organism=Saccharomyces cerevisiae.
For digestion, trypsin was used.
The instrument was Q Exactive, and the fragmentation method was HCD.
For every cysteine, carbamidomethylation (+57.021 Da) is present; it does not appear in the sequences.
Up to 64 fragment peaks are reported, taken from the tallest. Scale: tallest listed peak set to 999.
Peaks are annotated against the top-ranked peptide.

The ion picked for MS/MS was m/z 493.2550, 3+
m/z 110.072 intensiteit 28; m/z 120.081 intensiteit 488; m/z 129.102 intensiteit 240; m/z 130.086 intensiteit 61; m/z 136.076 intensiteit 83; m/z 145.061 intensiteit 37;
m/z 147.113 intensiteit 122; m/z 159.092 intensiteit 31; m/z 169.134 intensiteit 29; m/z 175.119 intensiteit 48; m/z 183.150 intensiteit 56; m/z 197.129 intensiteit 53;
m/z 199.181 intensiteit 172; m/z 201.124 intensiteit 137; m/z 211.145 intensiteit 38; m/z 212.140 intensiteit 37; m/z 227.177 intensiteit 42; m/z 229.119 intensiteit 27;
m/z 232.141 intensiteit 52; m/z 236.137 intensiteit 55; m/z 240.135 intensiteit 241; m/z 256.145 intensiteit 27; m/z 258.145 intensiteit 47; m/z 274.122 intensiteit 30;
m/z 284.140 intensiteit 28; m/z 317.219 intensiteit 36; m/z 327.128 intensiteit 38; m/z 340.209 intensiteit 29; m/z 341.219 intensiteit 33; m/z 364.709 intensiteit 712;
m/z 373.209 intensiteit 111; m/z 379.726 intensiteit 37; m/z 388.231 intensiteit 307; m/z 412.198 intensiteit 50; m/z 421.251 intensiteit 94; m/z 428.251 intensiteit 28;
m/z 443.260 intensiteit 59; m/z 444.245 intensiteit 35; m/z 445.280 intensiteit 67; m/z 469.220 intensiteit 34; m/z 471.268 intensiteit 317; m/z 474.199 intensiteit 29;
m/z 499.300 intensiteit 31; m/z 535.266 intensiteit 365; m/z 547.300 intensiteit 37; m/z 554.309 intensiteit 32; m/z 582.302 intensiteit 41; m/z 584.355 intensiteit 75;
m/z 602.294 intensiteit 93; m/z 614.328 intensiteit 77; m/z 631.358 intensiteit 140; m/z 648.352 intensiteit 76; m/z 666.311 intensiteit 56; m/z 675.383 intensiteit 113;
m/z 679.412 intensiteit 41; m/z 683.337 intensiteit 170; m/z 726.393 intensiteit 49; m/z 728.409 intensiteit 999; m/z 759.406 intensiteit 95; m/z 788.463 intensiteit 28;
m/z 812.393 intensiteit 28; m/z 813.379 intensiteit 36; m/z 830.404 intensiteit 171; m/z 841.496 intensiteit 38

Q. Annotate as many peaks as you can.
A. [(175.119, "y_1"), (232.141, "y_2"), (388.231, "y_4"), (535.266, "y_5"), (648.352, "y_6"), (229.119, "b_2"), (683.337, "b_6"), (830.404, "b_7"), (471.268, "y_5-CH4SO"), (584.355, "y_6-CH4SO"), (666.311, "b_6-NH3"), (812.393, "b_7-H2O"), (813.379, "b_7-NH3"), (201.124, "a_2"), (327.128, "PDN internal"), (474.199, "PDNF internal"), (120.081, "immonium F")]

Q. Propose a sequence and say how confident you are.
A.
  DIKPDNFLM(ox)GVGR 99%

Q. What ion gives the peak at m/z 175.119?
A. m/z 175.119 is assigned as y_1, that is, the last residue (R), charge 1+.